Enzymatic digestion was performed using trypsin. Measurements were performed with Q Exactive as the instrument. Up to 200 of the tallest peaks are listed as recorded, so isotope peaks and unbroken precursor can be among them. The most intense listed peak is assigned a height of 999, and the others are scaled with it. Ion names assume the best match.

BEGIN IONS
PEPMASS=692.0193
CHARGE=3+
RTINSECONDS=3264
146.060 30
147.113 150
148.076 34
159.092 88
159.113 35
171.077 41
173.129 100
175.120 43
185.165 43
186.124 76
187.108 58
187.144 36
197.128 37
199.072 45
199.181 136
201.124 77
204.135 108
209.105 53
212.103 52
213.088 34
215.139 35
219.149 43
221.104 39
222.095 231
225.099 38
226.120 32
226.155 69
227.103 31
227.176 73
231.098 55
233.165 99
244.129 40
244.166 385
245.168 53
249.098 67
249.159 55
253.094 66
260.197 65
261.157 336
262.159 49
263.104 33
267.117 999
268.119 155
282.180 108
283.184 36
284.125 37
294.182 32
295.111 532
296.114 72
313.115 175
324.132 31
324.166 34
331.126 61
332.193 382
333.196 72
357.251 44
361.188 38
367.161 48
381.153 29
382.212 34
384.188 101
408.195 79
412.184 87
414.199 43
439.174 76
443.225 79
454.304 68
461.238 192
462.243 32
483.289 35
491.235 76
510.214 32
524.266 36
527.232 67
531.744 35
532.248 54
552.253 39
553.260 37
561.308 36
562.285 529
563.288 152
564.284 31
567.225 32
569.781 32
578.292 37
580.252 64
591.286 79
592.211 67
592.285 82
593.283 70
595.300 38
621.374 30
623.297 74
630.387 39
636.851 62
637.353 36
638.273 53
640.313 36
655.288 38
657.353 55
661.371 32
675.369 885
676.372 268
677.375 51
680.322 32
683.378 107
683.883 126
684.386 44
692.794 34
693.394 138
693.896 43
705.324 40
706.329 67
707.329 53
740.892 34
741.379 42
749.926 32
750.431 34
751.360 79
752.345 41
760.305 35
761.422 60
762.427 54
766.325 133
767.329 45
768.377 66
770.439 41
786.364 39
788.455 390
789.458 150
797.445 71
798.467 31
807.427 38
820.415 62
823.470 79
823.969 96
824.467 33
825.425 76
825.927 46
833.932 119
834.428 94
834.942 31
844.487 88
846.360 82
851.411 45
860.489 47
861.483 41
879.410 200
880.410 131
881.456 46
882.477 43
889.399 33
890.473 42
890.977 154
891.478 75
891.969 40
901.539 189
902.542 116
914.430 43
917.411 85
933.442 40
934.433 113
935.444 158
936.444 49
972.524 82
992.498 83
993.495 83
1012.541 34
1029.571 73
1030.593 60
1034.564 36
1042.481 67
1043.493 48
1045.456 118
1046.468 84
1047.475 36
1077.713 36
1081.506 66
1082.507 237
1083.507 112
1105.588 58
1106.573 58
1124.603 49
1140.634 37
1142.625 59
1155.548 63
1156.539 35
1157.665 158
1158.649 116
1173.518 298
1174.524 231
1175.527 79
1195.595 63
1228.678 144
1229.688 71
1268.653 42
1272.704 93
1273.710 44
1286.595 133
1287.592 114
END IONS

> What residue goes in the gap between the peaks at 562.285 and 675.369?
That is a gap of 113.084, so it matches leucine or isoleucine (L/I) (residue mass 113.084).

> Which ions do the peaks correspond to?
147.113 = y1, 159.092 = Imm-W, 186.124 = y2-18, 187.108 = y2-17, 187.144 = int. LT-28, 197.128 = int. LT-18, 199.181 = int. LI-28, 204.135 = y2, 209.105 = int. HA, 213.088 = int. TE-18, 215.139 = int. LT, 225.099 = int. DH-28, 227.176 = int. LI, 231.098 = int. TE, 244.129 = y3-17, 253.094 = int. DH, 261.157 = y3, 262.159 = y3 13C, 267.117 = a2, 268.119 = a2 13C, 295.111 = b2, 296.114 = b2 13C, 324.132 = int. DHA, 332.193 = y4, 333.196 = y4 13C, 381.153 = int. DHAG, 408.195 = b3, 439.174 = int. WDH, 443.225 = y5-18, 461.238 = y5, 462.243 = y5 13C, 510.214 = int. WDHA, 562.285 = y6, 563.288 = y6 13C, 657.353 = y7-18, 675.369 = y7, 676.372 = y7 13C, 677.375 = y7 13C2, 683.378 = y14^2, 683.883 = y14^2 13C, 684.386 = y14^2 13C2, 740.892 = y15^2, 770.439 = y8-18, 788.455 = y8, 789.458 = y8 13C, 825.425 = y16-17^2, 825.927 = y16-17^2 13C, 833.932 = y16^2, 834.428 = y16^2 13C, 846.360 = b6, 889.399 = a7, 890.473 = y17^2, 901.539 = y9, 902.542 = y9 13C, 917.411 = b7, 1045.456 = b9, 1046.468 = b9 13C, 1047.475 = b9 13C2, 1140.634 = y12-17, 1157.665 = y12, 1173.518 = b10, 1174.524 = b10 13C, 1175.527 = b10 13C2, 1228.678 = y13, 1229.688 = y13 13C, 1286.595 = b11, 1287.592 = b11 13C

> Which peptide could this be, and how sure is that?
MYIWDHAGAQLILTEAGGK [0.99]

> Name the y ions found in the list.
y1, y2, y3, y4, y5, y6, y7, y8, y9, y12, y13, y14, y15, y16 and y17.

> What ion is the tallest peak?
m/z 267.117 is assigned as a2, that is, the first 2 residues (MY), charge 1+, minus CO.

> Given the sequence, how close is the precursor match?
The computed m/z is 692.0191; the error is therefore +0.3 ppm.